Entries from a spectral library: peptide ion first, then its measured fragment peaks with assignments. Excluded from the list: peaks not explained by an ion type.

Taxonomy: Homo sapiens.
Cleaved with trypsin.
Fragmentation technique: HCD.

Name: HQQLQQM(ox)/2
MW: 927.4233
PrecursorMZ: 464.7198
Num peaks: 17
84.045 409 immonium Q-NH3
86.097 252 immonium L/I
101.072 265 immonium Q
110.072 627 immonium H
166.053 999 y1
248.114 78 b2-H2O
249.099 214 b2-NH3
254.135 91 b4++
257.125 91 int QQ
266.126 540 b2
276.101 376 y2-H2O
277.083 480 y2-NH3
294.112 123 y2
376.173 363 b3-H2O
394.183 497 b3
507.268 421 b4
635.327 229 b5
Chance of being right: 99%